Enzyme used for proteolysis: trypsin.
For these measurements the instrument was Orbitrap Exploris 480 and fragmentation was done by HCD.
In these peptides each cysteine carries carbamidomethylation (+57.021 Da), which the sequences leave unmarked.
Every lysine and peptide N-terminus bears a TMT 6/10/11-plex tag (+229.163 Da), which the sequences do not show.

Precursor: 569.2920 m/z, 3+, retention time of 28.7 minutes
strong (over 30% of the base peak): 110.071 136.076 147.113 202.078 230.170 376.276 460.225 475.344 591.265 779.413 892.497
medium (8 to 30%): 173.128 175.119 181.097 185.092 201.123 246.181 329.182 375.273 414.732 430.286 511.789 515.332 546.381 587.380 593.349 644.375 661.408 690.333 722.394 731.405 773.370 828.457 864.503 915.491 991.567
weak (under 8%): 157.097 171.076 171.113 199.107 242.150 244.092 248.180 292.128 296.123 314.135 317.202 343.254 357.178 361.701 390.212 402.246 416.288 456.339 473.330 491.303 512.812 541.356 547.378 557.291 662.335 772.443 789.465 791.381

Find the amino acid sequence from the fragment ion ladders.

Neutral precursor mass: 1704.854 Da, from m/z 569.2920 at charge 3+.

For the y series, read from the C-terminus and start from water plus a proton (19.018):
y1 175.119: +156.101 = R
y3 402.246: +227.127 = a gap (could be A + R, or L/I + N, or Q + V, in either order)
y4 515.332: +113.086 = L/I
y5 644.375: +129.043 = E
y6 731.405: +87.030 = S
y7 828.457: +97.052 = P
y8 915.491: +87.034 = S
What remains between the final y ion and the whole peptide (MH+)? 790.37 = an unresolved gap

Reading from the N-terminal end, the b series starts at a proton (1.007):
b2 460.225: +459.218 = tentatively D + D, after taking off the terminal +229.16
b3 591.265: +131.040 = M
b4 690.333: +99.068 = V
b5 791.381: +101.048 = T

The steps fix (459.218 Da)MVTSPSEL(227.127 Da)R, where a mass stands for residues that they leave open. L = Leu or Ile.

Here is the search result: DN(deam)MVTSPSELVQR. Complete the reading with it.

(tmt)-DN(deam) weighs 459.217, for the gap of 459.218.
VQ weighs 227.127, for the gap of 227.127.
Whole peptide: calculated 1704.856 Da, measured 1704.854.

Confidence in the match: confident
Peak identities:
y1: 175.119
y3: 402.246
y4: 515.332
y5: 644.375
y6: 731.405
y7: 828.457
y7²⁺: 414.732
y8: 915.491
b2: 460.225
b3: 591.265
b4: 690.333
b5: 791.381
b5-H2O: 773.370
a1: 317.202
a4: 662.335
internal PSE-H2O: 296.123
internal PSE: 314.135
intact tag: 230.170